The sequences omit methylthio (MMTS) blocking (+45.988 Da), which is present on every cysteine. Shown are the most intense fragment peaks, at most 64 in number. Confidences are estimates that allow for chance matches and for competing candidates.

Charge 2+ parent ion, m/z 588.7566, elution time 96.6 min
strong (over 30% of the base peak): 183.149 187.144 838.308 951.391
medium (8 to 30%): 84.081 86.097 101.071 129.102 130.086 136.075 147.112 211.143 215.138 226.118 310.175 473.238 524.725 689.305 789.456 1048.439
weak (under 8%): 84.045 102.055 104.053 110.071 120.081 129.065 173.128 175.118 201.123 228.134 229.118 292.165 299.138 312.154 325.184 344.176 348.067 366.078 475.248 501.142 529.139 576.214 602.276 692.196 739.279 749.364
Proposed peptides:
#1 GAPICSEYYK, probability 99%
Formula: C52H77N11O16S2
Calculated monoisotopic mass: 1175.4991 Da
Precursor error: -0.4 ppm
Cleavages seen: 8 of 9
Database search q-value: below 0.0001
Species: Saccharomyces cerevisiae
Measured neutral mass: 1175.499 Da
Annotation: 84.05 Imm-E-H2O, 84.08 Imm-K-NH3, 86.10 Imm-L/I, 101.07 a2, 102.06 Imm-E, 129.07 b2, 129.10 y1-H2O, 130.09 y1-NH3, 136.08 Imm-Y, 147.11 y1, 183.15 internal PI-CO, 211.14 internal PI, 226.12 b3, 292.17 y2-H2O, 310.18 y2, 348.07 internal CSE-H2O, 366.08 internal CSE, 473.24 y3, 524.73 y8²⁺, 529.14 internal CSEY, 576.21 internal PICSE, 602.28 y4, 689.31 y5, 739.28 internal PICSEY, 838.31 y6, 951.39 y7, 1048.44 y8

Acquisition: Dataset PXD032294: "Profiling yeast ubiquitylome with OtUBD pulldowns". Sample species: Saccharomyces cerevisiae. Digestion protease: trypsin. The peptides were measured on Q Exactive.